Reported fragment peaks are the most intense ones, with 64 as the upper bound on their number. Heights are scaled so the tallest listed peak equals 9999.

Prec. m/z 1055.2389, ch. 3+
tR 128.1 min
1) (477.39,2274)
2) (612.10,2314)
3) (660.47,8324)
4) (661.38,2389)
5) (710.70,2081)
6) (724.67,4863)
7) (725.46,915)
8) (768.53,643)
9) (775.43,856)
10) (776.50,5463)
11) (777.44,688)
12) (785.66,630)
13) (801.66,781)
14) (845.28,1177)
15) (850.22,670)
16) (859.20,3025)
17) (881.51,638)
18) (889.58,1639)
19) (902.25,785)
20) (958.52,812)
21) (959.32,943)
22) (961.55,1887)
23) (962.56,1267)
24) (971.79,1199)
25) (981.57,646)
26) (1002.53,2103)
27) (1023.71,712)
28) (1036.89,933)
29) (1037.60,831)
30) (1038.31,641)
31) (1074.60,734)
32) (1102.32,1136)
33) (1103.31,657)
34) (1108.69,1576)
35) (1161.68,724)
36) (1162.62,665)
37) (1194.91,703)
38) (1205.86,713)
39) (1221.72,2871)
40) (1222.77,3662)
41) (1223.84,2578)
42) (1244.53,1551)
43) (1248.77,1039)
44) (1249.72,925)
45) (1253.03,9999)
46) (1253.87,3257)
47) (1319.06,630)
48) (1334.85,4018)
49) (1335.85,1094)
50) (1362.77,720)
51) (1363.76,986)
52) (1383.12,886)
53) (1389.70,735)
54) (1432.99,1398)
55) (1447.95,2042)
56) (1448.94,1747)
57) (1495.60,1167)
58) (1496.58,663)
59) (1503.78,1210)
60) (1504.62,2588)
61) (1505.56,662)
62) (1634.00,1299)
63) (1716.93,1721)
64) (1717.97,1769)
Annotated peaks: 660.47: y6; 775.43: y7 +D; 961.55: y8 +W; 1074.60: y9 +I; 1161.68: y10 +S; 1248.77: y11 +S; 1362.77: y12 +N; 1716.93: y16; 859.20: y16^2; 971.79: y18^2 +PQ; 1319.06: y24^2; 1383.12: y25^2 +Q; 785.66: b5; 981.57: b7 +PV; 1222.77: b9 +LQ; 612.10: b9^2; 1447.95: b11 +PQ; 724.67: b11^2; 845.28: b14^2 +PGS; 958.52: b16^2 +LN; 1002.53: b17^2 +S; 1102.32: b19^2 +SI; 1253.03: b21^2 +WD; 1495.60: b26^2; 850.22: y16-H2O^2; 768.53: b5-NH3; 1205.86: b9-NH3; 1036.89: b18-H2O^2; 661.38: y6 M+1; 962.56: y8 M+1; 1162.62: y10 M+1; 1223.84: b9 M+1; 1249.72: y11 M+1; 1448.94: b11 M+1; 1717.97: y16 M+1
Proposed sequence: [+229.1629]-AVQTRPVLQPQPGSLNSSIWDGSEVLR, 99%
Theoretical neutral mass: 3162.6989 Da | Mass error: -1.3 ppm | Share of listed intensity explained: 60% | Cleavages seen: 15 of 26 | From protein: Protein PAT1 homolog 1 (PATL1, Q86TB9) | Taxon: Homo sapiens | Observed mass: 3162.695 Da

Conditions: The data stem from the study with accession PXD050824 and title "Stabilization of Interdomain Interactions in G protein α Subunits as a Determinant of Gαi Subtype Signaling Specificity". The analysed material came from Homo sapiens. The digesting enzyme was trypsin. The mass spectrometer used was Orbitrap Fusion, with CID as the fragmentation method. Expect fragment mass errors of up to 0.5 m/z.